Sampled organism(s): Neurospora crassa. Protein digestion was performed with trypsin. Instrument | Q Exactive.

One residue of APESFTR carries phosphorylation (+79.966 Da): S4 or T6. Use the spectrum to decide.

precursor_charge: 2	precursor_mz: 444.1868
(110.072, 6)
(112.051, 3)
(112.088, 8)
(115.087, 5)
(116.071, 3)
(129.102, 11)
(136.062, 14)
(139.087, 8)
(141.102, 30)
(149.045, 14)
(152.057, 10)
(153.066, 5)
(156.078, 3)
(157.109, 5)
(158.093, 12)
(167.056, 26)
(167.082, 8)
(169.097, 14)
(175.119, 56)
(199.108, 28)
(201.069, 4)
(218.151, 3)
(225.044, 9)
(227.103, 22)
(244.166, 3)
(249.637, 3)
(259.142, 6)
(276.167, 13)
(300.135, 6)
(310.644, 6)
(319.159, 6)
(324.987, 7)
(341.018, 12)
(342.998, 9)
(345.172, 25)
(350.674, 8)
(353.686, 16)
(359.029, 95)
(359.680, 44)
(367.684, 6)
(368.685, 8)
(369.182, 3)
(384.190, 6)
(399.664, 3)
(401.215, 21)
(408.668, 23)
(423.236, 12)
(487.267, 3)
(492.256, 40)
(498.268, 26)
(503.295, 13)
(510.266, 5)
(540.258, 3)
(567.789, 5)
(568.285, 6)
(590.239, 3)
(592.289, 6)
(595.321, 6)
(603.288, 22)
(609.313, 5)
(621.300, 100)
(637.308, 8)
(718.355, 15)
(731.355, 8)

The position is S4, as in APES(+79.97)FTR. Agreement with y2 at 276.167 and y3 at 423.236 is found for S4 but not for T6.

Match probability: 99%
Ions assigned: immonium R-NH3 = 112.088; a2 = 141.102; y1-H2O = 157.109; y1-NH3 = 158.093; b2 = 169.097; y1 = 175.119; int PE-CO = 199.108; int PE = 227.103; y2-NH3 = 259.142; y2 = 276.167; y6-H3PO4²⁺ = 359.680; y6-H2O²⁺ = 399.664; y6²⁺ = 408.668; y3 = 423.236; y4-H3PO4 = 492.256; y4 = 590.239; y5-H3PO4 = 621.300; y6-H3PO4 = 718.355